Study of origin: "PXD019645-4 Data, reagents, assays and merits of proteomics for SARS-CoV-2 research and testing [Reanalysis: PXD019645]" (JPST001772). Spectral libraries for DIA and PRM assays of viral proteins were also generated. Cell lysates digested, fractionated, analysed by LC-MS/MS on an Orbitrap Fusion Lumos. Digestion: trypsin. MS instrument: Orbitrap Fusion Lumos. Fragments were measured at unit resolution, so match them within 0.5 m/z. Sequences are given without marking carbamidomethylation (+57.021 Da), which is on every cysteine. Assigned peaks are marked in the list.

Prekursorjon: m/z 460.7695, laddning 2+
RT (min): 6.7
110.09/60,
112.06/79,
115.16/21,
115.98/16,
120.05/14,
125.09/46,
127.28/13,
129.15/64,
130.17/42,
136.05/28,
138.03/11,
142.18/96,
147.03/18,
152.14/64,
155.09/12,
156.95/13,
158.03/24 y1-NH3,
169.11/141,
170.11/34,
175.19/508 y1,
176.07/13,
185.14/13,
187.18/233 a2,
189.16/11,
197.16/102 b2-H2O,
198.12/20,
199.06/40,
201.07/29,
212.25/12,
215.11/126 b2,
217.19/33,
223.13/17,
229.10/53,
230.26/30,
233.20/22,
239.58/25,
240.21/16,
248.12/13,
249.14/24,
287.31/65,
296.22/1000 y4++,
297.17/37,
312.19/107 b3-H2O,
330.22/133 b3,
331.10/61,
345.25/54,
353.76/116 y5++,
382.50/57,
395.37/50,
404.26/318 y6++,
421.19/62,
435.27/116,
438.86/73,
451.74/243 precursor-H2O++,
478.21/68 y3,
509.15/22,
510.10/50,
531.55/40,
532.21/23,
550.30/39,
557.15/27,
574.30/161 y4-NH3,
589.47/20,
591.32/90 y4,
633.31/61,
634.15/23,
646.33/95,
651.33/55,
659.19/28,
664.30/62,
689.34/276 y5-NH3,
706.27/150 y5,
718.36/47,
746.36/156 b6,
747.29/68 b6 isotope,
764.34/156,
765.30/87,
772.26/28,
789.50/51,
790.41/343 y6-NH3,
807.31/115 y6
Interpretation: LTDIFRR, probability 99%
Modifications: none; Chemical formula: C41H69N13O11; Theoretical neutral mass: 919.5240 Da; Precursor error: +0.5 ppm; Backbone bonds with an ion: 5 of 6; Precursor neutral mass: 919.524 Da; Order not fixed by the main ion series: F5-R6